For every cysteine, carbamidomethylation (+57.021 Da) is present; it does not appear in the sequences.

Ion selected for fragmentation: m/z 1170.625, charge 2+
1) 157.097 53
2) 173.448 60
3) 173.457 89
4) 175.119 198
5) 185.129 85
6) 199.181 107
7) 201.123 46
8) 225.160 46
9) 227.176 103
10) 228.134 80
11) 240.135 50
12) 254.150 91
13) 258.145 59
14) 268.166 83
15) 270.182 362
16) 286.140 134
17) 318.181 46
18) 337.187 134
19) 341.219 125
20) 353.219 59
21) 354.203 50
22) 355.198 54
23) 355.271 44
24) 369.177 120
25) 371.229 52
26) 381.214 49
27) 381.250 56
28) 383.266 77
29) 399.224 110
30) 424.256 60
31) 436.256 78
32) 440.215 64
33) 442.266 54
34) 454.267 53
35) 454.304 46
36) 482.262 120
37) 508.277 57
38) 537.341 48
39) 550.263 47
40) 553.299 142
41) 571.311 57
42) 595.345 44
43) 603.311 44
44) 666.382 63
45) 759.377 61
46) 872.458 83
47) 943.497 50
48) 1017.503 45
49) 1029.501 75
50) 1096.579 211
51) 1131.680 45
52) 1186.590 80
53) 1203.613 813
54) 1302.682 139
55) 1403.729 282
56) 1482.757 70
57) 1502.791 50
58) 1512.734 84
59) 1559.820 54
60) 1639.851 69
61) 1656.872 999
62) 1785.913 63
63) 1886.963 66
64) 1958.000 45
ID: GVLIATEPGVTVPYALNNLQDR [good, 90%]
Modifications: none | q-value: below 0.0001 | Source protein: Large ribosomal subunit assembly factor BipA (typA, D5RAP1) | Protein positions: 485-506 | Observed mass: 2339.235 Da
Matched peaks: 157.097: b2, 175.119: y1, 185.129: internal IA, 199.181: internal LI-CO, 201.123: internal VT, 227.176: internal LI, 228.134: internal LN, 240.135: internal GVT-H2O, 254.150: internal PGV, 258.145: internal GVT, 270.182: b3, 355.198: internal PGVT, 355.271: a4, 383.266: b4, 454.267: internal PGVTV, 454.304: b5, 537.341: b6-H2O, 666.382: b7-H2O, 759.377: y6, 872.458: y7, 943.497: y8, 1186.590: y10-NH3, 1203.613: y10, 1302.682: y11, 1403.729: y12, 1502.791: y13, 1559.820: y14, 1639.851: y15-NH3, 1656.872: y15, 1785.913: y16, 1886.963: y17, 1958.000: y18

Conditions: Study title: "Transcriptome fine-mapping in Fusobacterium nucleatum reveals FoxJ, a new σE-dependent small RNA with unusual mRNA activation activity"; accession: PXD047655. The origin of the sample is Fusobacterium nucleatum subsp. nucleatum ATCC 23726. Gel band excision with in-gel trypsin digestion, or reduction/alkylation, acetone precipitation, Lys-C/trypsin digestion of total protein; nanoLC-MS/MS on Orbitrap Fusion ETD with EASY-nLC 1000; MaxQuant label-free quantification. Experimental condition: strain: ATCC 23726; material: cells; genome: NZ_CP028109.1. Digestion was done with trypsin. Tandem mass spectra were obtained on Orbitrap Fusion by means of HCD fragmentation.